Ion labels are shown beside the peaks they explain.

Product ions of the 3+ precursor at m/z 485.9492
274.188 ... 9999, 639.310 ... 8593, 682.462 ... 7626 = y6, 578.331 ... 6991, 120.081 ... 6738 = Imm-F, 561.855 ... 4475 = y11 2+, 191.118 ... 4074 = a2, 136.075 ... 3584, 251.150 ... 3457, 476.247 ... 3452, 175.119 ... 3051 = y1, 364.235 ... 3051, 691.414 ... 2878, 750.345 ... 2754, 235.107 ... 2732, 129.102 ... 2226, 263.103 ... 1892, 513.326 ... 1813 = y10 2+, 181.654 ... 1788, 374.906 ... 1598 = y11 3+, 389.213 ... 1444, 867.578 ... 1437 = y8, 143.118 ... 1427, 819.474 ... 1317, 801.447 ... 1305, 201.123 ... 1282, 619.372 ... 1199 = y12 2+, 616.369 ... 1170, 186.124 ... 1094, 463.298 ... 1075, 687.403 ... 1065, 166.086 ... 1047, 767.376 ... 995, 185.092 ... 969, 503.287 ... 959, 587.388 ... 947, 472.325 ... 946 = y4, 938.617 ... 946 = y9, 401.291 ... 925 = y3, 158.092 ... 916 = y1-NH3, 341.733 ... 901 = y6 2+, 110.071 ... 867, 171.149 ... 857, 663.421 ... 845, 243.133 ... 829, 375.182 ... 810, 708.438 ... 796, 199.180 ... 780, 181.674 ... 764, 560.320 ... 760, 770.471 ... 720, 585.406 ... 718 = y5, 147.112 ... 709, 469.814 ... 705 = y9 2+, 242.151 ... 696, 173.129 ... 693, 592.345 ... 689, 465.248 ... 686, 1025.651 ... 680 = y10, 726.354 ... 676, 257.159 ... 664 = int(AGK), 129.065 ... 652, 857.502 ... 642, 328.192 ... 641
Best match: AFDPSAGKPLAIIR
Est. probability: 99%
Alternatives: nothing close
PTMs: none
Calculated monoisotopic mass: 1454.8245 Da
Error: +0.8 ppm
Share of listed intensity explained: 32%
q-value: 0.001
Protein: Probable oxidoreductase (Rv1257c, Q11061)
Residues: 33-46
Organism: Mycobacterium tuberculosis
Neutral mass: 1454.826 Da
Residues the ladder does not order: A1-F2, G7-K8

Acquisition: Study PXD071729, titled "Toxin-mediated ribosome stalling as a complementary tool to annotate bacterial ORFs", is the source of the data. Taxonomy: Mycobacterium tuberculosis H37Rv. The study uses induction of the ribosome-stalling toxin VapC4 in Mycobacterium tuberculosis to find newly synthesized proteins and help annotate open reading frames. A vapC4 expression plasmid was induced (or not) with anhydrotetracycline in a parental strain and a vapBC4 deletion strain, and nascent proteins were labelled and enriched. Digestion of the proteins employed trypsin. The experiment used Orbitrap Eclipse as its mass spectrometer.